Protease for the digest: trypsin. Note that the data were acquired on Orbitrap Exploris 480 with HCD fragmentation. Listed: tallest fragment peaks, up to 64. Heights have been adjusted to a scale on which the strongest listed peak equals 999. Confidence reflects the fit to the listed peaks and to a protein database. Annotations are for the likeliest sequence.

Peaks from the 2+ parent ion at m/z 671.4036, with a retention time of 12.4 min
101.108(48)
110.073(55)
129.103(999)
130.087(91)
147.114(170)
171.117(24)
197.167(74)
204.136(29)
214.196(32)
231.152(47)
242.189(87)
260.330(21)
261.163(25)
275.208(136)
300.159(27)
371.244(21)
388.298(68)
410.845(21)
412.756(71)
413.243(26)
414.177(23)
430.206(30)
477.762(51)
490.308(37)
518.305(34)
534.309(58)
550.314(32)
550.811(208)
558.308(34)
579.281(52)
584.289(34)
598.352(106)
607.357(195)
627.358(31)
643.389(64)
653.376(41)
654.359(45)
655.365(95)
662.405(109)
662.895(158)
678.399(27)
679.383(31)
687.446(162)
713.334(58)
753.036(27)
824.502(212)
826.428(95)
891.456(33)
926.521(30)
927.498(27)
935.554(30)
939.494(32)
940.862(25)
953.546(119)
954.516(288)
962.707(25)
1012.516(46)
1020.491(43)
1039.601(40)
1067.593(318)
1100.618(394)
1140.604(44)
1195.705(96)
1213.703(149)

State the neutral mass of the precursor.
1340.793 Da, which is the difference m/z − 1.00728 multiplied by 2.

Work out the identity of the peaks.
y1 +K (147.114); y2 +K (275.208); y3 +L (388.298); y6 +GLE (687.446); y7 +H (824.502); y7++ (412.756); y8 +E (953.546); y9 +F (1100.618); y9++ (550.811); y10 +I (1213.703); y10++ (607.357); b2 +KI (242.189); b4 +FE (518.305); b5 +H (655.365); b7++ +GL (413.243); b8 +E (954.516); b8++ (477.762); b9 +L (1067.593); b9++ (534.309); b10 +K (1195.705); b10++ (598.352); y1-H2O (129.103); y1-NH3 (130.087); y8-H2O (935.554); b3-H2O (371.244); a1 (101.108); a2 (214.196); a4 (490.308); a8 (926.521); a9 (1039.601); precursor-H2O++ (662.405); precursor-NH3++ (662.895); int(IF) (261.163); int(GLE) (300.159); immonium H (110.073)

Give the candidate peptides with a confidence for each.
* KIFEHGLELKK 99%

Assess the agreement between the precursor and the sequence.
The m/z calculates to 671.3981, so the error is +8.2 ppm.

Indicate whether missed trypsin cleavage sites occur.
2 missed, following K1 and K10.

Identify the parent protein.
Aminotransferase (C3Y92_04630, A0A4P6HJ19, Solidesulfovibrio carbinolicus), residues 20 to 30.